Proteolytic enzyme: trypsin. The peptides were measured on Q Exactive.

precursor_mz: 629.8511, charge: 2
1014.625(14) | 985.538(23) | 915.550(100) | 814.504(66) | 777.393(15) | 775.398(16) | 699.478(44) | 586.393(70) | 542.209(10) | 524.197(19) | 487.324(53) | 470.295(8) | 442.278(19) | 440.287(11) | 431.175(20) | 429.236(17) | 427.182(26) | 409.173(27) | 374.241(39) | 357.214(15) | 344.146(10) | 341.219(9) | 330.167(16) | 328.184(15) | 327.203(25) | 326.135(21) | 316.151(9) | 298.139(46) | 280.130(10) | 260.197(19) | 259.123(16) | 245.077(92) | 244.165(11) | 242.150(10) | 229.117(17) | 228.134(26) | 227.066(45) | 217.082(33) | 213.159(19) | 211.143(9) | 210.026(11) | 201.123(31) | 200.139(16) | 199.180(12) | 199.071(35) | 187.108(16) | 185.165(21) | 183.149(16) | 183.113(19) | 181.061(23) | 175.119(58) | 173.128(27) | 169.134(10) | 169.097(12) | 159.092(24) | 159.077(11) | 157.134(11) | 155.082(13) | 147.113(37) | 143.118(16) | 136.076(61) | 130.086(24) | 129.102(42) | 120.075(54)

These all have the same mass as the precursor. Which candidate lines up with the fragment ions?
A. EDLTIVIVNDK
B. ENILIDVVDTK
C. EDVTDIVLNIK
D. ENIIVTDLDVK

C, i.e. EDVTDIVLNIK.

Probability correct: 99%
Peaks accounted for: y1-H2O at 129.102, y1-NH3 at 130.086, y1 at 147.113, internal VT-CO at 173.128, internal VT-H2O at 183.113, internal IV-CO at 185.165, internal LN-CO at 200.139, internal VT at 201.123, internal IV at 213.159, a2 at 217.082, b2-H2O at 227.066, internal LN at 228.134, internal DI at 229.117, b2 at 245.077, y2 at 260.197, a3 at 316.151, b3-H2O at 326.135, internal VLN at 327.203, internal DIV at 328.184, internal TDI at 330.167, internal LNI at 341.219, b3 at 344.146, y3-NH3 at 357.214, y3 at 374.241, b4-H2O at 427.182, internal VTDI at 429.236, internal DVTD at 431.175, internal IVLN at 440.287, y4-NH3 at 470.295, y4 at 487.324, b5-H2O at 542.209, y5 at 586.393, y6 at 699.478, y7 at 814.504, y8 at 915.550, y9 at 1014.625